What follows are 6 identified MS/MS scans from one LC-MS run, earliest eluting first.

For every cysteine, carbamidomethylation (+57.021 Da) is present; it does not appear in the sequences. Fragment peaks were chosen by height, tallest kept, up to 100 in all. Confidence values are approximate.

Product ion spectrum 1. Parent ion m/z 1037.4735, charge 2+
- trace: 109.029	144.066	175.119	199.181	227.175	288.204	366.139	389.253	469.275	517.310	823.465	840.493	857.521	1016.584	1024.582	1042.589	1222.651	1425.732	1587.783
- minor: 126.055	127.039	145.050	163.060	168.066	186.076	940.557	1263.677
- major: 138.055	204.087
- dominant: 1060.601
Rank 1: LLN(+1216.42)QTLR
Estimated confidence: very likely
Chemical formula: C83H144N14O46; Intensity explained: 78%; Cleavages seen: 5 of 6; Taxon: Mus musculus; Precursor neutral mass: 2072.932 Da
Assignments: 1060.601 (Y1) | 204.087 (ox HexNAc) | 138.055 (ox HexNAc fragment) | 168.066 (ox HexNAc-2H2O) | 186.076 (ox HexNAc-H2O) | 1263.677 (Y2) | 857.521 (Y0) | 1425.732 (Y3) | 1587.783 (Y4) | 144.066 (ox HexNAc fragment) | 175.119 (y1) | 366.139 (ox HexHexNAc) | 199.181 (a2) | 288.204 (y2) | 227.175 (b2) | 389.253 (y3) | 469.275 (b4) | 517.310 (y4)

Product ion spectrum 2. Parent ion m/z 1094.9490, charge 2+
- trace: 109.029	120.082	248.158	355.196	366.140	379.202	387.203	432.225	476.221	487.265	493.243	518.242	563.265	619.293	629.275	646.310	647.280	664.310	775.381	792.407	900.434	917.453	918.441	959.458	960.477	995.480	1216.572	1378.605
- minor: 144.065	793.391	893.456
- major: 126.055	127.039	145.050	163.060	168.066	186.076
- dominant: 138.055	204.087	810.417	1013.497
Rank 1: FGLN(+1378.48)MTK
Estimated confidence: very likely
Chemical formula: C88H145N11O50S; Intensity explained: 68%; Cleavages seen: 4 of 6; Taxon: Mus musculus; Precursor neutral mass: 2187.883 Da
Assignments: 138.055 (ox HexNAc fragment) | 204.087 (ox HexNAc) | 1013.497 (Y1) | 810.417 (Y0) | 168.066 (ox HexNAc-2H2O) | 186.076 (ox HexNAc-H2O) | 144.065 (ox HexNAc fragment) | 563.265 (b5) | 432.225 (b4) | 366.140 (ox HexHexNAc) | 1216.572 (Y2) | 379.202 (y3) | 476.221 (y4-NH3) | 493.243 (y4) | 647.280 (b6-NH3) | 664.310 (b6) | 1378.605 (Y3) | 120.082 (F immonium) | 646.310 (b6-H2O) | 248.158 (y2)

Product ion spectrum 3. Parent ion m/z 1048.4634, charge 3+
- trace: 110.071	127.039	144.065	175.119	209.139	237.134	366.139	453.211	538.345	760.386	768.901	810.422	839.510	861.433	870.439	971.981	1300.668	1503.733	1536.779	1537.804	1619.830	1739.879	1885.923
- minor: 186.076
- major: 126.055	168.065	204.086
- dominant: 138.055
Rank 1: HVTDMN(+1606.59)STIHLLR
Estimated confidence: very likely
Chemical formula: C127H211N25O64S; Intensity explained: 87%; Cleavages seen: 5 of 12; Taxon: Mus musculus; Precursor neutral mass: 3142.368 Da
Assignments: 138.055 (ox HexNAc fragment) | 204.086 (ox HexNAc) | 168.065 (ox HexNAc-2H2O) | 186.076 (ox HexNAc-H2O) | 144.065 (ox HexNAc fragment) | 366.139 (ox HexHexNAc) | 237.134 (b2) | 870.439 (Y1²⁺) | 209.139 (a2) | 110.071 (H immonium) | 768.901 (Y0²⁺) | 1739.879 (Y1) | 175.119 (y1) | 538.345 (y4) | 971.981 (Y2²⁺) | 453.211 (b4) | 1885.923 (Y1+Fuc) | 1300.668 (y11) | 839.510 (y7)

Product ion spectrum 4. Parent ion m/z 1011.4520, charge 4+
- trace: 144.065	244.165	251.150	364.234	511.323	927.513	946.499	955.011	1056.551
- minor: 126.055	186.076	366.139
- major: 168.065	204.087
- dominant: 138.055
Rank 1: LHINYNNLTESVGPLPK, glycosylated (about 2134 Da of glycan, composition uncertain)
Estimated confidence: very likely
Precursor neutral mass: 4041.779 Da
Assignments: 138.055 (ox HexNAc fragment) | 204.087 (ox HexNAc) | 168.065 (ox HexNAc-2H2O) | 366.139 (ox HexHexNAc) | 186.076 (ox HexNAc-H2O) | 144.065 (ox HexNAc fragment) | 251.150 (b2) | 1056.551 (Y1²⁺) | 244.165 (y2) | 364.234 (b3) | 511.323 (y5) | 955.011 (Y0²⁺) | 927.513 (y9)

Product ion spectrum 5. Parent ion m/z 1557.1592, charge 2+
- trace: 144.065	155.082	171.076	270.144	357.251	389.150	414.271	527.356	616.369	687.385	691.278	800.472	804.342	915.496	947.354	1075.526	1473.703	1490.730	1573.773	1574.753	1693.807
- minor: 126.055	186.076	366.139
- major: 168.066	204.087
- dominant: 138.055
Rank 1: N(+1622.58)STLCDLCIGPLK
Estimated confidence: very likely
Chemical formula: C124H209N21O66S2; Intensity explained: 91%; Cleavages seen: 7 of 12; Precursor neutral mass: 3112.304 Da
Assignments: 138.055 (ox HexNAc fragment) | 168.066 (ox HexNAc-2H2O) | 204.087 (ox HexNAc) | 366.139 (ox HexHexNAc) | 186.076 (ox HexNAc-H2O) | 1490.730 (Y0) | 414.271 (y4) | 144.065 (ox HexNAc fragment) | 687.385 (y6) | 800.472 (y7) | 527.356 (y5) | 1693.807 (Y1) | 357.251 (y3) | 1075.526 (y9) | 389.150 (int. LCD) | 691.278 (b6) | 915.496 (y8) | 947.354 (b8-NH3) | 155.082 (int. GP)

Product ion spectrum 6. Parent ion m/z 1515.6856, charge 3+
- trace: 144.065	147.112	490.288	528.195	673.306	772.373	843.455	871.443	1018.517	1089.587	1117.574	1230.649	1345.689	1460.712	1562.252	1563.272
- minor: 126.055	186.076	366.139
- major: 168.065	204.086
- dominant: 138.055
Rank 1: RCGALDVVFVIDSSESIGYTN(+1622.58)FTLEK at M+2
Estimated confidence: very likely
Chemical formula: C191H304N36O88S; Intensity explained: 93%; Cleavages seen: 8 of 25; Taxon: Mus musculus; Precursor neutral mass: 4544.035 Da (M+2 peak)
Assignments: 138.055 (ox HexNAc fragment) | 204.086 (ox HexNAc) | 168.065 (ox HexNAc-2H2O) | 366.139 (ox HexHexNAc) | 186.076 (ox HexNAc-H2O) | 673.306 (b6) | 144.065 (ox HexNAc fragment) | 871.443 (b8) | 1345.689 (b12) | 1117.574 (b10) | 490.288 (y4) | 1460.712 (Y0²⁺) | 1018.517 (b9) | 772.373 (b7) | 1562.252 (Y1²⁺) | 1089.587 (a10) | 528.195 (ox Hex2HexNAc) | 147.112 (y1)

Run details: Derived from Mus musculus. The enzyme used for digestion was trypsin. Recorded on LTQ Orbitrap Velos.